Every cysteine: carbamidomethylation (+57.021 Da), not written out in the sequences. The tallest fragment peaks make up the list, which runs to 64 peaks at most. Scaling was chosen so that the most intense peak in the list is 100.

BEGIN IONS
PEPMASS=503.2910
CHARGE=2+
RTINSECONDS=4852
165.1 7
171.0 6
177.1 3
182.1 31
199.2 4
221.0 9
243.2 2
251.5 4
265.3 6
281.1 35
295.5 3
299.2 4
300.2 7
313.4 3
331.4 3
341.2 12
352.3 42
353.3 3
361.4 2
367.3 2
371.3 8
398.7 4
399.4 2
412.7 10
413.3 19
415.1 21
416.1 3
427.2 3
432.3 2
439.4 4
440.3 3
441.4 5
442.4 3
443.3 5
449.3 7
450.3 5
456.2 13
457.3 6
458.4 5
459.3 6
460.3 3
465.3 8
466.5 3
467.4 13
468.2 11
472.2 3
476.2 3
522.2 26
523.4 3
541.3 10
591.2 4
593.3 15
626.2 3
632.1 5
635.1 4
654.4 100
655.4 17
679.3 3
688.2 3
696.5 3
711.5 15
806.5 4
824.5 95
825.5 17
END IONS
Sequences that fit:
#1 IWLAGLGIY (prob. 0.99)
Precursor mass error: -2.0 ppm | Intensity explained: 59% | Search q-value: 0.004 | From protein: Polyhydroxyalkanoate granule-associated protein GA2 (PP_5007, Q88D21) | Observed mass: 1004.567 Da
Fragment ions:
  182.1 y1
  300.2 b2
  352.3 y3
  353.3 y3 isotope
  413.3 b3
  465.3 y4
  522.2 y5
  541.3 b5
  593.3 y6
  654.4 b6
  655.4 b6 isotope
  711.5 b7
  806.5 b8-H2O
  824.5 b8
  825.5 b8 isotope

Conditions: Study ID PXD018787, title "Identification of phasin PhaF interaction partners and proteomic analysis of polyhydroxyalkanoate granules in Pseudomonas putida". Biological source: Pseudomonas putida KT2440. Conditions of this sample: strain: KT2440; material: soluble cell lysate, Ni-Sepharose eluate; treatment: His6-PhaF bait pull-down; medium: M63 nitrogen-limited minimal medium with 15 mM sodium octanoate; time: 24 hours; extract: Ni-Sepharose affinity elution. For digestion, trypsin was used. Acquired on LTQ Orbitrap Velos with CID. Low-resolution MS/MS; allow 0.5 m/z on fragment masses.